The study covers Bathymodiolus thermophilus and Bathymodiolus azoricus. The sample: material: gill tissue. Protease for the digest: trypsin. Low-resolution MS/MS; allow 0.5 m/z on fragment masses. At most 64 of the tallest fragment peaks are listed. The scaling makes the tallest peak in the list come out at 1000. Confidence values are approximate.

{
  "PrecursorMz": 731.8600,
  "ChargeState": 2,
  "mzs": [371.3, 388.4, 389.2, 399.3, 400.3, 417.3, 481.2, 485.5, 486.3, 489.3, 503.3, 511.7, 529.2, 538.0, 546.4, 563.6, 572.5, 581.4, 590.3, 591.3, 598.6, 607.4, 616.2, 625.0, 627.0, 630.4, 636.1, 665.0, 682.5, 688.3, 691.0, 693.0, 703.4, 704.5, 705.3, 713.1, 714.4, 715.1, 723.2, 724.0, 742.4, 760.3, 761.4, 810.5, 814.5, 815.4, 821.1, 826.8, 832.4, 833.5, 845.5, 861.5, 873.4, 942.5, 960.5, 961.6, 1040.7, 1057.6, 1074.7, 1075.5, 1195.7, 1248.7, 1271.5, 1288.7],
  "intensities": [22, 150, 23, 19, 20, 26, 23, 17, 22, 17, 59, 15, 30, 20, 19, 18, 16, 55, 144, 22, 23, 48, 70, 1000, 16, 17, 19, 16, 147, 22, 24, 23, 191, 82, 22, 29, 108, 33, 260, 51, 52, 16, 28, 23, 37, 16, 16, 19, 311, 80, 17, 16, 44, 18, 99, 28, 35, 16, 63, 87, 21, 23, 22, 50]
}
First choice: VDSSNKELSDNVR (prob. 99%)
Chemical formula: C58H99N19O25; Calculated mass: 1461.7059 Da; Mass error: -0.3 ppm; Bonds covered: 9 of 12; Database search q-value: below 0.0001; Measured neutral mass: 1461.705 Da; Order taken from the database: N5-K6, S9-D10, N11-V12
Ions assigned: 388.4 (y3), 389.2 (b4), 581.4 (y10²⁺), 590.3 (y5), 591.3 (y5 isotope), 625.0 (y11²⁺), 682.5 (y12²⁺), 703.4 (y6), 704.5 (y6 isotope), 723.2 (precursor-H2O²⁺), 742.4 (b7-H2O), 760.3 (b7), 814.5 (y7-H2O), 832.4 (y7), 833.5 (y7 isotope), 873.4 (b8), 960.5 (y8 or b9), 1075.5 (b10), 1248.7 (y11), 1288.7 (b12)